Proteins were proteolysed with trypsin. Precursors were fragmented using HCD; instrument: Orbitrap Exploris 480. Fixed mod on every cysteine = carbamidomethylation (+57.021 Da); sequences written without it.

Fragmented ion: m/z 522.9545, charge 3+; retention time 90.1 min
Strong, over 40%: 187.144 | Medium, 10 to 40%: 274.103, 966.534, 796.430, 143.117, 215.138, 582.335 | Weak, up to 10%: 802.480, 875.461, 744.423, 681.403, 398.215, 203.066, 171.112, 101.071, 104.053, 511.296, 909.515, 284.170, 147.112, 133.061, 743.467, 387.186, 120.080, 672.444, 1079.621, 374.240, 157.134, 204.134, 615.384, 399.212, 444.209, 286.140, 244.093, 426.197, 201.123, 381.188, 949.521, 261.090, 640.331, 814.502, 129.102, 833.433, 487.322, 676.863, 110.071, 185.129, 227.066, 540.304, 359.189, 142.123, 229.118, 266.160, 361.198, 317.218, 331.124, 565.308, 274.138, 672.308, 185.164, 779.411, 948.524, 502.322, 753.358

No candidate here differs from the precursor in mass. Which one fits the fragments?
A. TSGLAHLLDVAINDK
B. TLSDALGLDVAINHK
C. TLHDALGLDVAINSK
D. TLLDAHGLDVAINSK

B fits best.

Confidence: 0.99
Ion assignments:
- 187.144: a2
- 274.103: int. SDA
- 966.534: y9
- 796.430: y7
- 215.138: b2
- 582.335: y5
- 681.403: y6
- 398.215: y3
- 203.066: int. SD
- 511.296: y4
- 909.515: y8
- 284.170: y2
- 147.112: y1
- 387.186: int. LSDA
- 1079.621: y10
- 157.134: int. AL-CO
- 286.140: int. GLD
- 201.123: int. LS
- 381.188: y3-NH3
- 640.331: b7-H2O
- 129.102: y1-H2O
- 676.863: y13(2+)
- 110.071: imm. H
- 185.129: int. AL
- 229.118: int. LD
- 266.160: y2-H2O
- 565.308: y5-NH3
- 779.411: y7-NH3
- 948.524: y9-H2O
Another precursor seems to contribute: GLMEQLGIGK, 2+, precursor 523.29. Ions: b2 171.112, y2 204.134, y3 317.218, y4 374.240, y5 487.322, y6 615.384, y7 744.423, y8 875.461